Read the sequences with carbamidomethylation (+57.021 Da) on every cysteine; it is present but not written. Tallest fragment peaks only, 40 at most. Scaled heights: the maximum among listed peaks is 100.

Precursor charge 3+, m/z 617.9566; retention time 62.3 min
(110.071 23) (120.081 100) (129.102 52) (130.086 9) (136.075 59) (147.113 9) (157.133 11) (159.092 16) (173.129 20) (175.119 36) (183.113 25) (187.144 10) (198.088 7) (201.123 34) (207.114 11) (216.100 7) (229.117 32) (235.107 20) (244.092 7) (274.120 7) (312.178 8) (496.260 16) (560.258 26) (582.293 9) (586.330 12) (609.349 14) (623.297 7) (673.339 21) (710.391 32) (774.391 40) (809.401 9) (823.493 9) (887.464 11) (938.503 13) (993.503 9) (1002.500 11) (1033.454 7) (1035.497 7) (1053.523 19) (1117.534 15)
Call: IDFSGSQDN[+0.9840]LTITM[+15.9949]HR
Reliability: 0.98
Other possibilities: -
Modified residues: deamidation on N9 and oxidation on M14
Chemical formula: C77H122N22O29S
Monoisotopic mass: 1850.8469 Da
Matched intensity: 63%
Taxon: Homo sapiens
Order not shown by the fragments: I1-D2, F3-S6, T13-M14
Fragment matches: Imm-H = 110.071; Imm-F = 120.081; y1 = 175.119; a2 = 201.123; FS-CO internal = 207.114; b2 = 229.117; FS internal = 235.107; QD internal = 244.092; y2 = 312.178; y4-CH4SO = 496.260; y4 = 560.258; y5-CH4SO = 609.349; y10^2 = 623.297; y5 = 673.339; y6-CH4SO = 710.391; y6 = 774.391; y7 = 887.464; y8-CH4SO = 938.503; y8 = 1002.500; y9-CH4SO = 1053.523; y9 = 1117.534

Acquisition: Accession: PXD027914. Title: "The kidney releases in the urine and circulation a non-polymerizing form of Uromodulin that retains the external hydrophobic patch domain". Taxonomy: Homo sapiens. The sample: material: urine; method: Orbitrap Exploris 480, FAIMS 3 compensation voltages, 180 min gradient. Digestion of the proteins employed trypsin. The technique used to fragment the peptides was HCD.